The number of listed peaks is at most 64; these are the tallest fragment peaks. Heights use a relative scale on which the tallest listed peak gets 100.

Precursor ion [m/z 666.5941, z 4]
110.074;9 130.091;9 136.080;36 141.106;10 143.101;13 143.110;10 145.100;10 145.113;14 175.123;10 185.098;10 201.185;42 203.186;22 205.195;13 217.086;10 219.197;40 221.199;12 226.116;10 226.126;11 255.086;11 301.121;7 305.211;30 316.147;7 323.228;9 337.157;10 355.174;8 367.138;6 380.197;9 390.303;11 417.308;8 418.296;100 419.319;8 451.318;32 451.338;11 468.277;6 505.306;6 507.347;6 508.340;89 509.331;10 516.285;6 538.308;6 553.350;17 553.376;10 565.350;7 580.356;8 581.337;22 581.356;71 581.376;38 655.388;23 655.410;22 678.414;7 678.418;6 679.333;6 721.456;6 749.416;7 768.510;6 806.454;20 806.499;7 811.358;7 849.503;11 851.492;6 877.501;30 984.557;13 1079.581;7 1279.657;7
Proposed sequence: (itraq8)-LYPAGATTNSQDGVTDLFGK(itraq8)
Chance of being right: 90%
Modified residues: an iTRAQ 8-plex tag on the N-terminus and an iTRAQ 8-plex tag on K20
Calculated mass: 2662.4064 Da
Precursor mass error: -22.2 ppm
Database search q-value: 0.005
Precursor neutral mass: 2662.347 Da
Residues the ladder does not order: A4-A6, T7-V14, T15-L17
Annotation:
110.074;9[?] 130.091;9[?] 136.080;36[?] 141.106;10[?] 143.101;13[?] 143.110;10[?] 145.100;10[?] 145.113;14[?] 175.123;10[?] 185.098;10[?] 201.185;42[?] 203.186;22[?] 205.195;13[?] 217.086;10[?] 219.197;40[?] 221.199;12[?] 226.116;10[internal PAG] 226.126;11[?] 255.086;11[?] 301.121;7[?] 305.211;30[intact tag] 316.147;7[internal VTD] 323.228;9[?] 337.157;10[?] 355.174;8[?] 367.138;6[?] 380.197;9[?] 390.303;11[a1] 417.308;8[?] 418.296;100[b1] 419.319;8[?] 451.318;32[y1] 451.338;11[?] 468.277;6[?] 505.306;6[?] 507.347;6[?] 508.340;89[y2] 509.331;10[?] 516.285;6[?] 538.308;6[?] 553.350;17[?] 553.376;10[a2] 565.350;7[?] 580.356;8[?] 581.337;22[?] 581.356;71[b2] 581.376;38[?] 655.388;23[?] 655.410;22[y3] 678.414;7[b3] 678.418;6[?] 679.333;6[?] 721.456;6[?] 749.416;7[?] 768.510;6[?] 806.454;20[?] 806.499;7[?] 811.358;7[?] 849.503;11[?] 851.492;6[?] 877.501;30[b6] 984.557;13[y6] 1079.581;7[?] 1279.657;7[?]

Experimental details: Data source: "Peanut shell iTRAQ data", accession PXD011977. The specimen is from Arachis hypogaea. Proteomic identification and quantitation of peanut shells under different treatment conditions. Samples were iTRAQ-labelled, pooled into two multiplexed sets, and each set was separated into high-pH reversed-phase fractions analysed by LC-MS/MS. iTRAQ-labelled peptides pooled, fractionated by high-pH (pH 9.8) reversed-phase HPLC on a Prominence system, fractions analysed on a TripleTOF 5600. The sample: run type: fraction series; material: shell; extract: high-pH reversed-phase peptide fraction; itraq channels: mixed treatment conditions. The peptides come from proteins digested with trypsin. The instrument was TripleTOF 5600.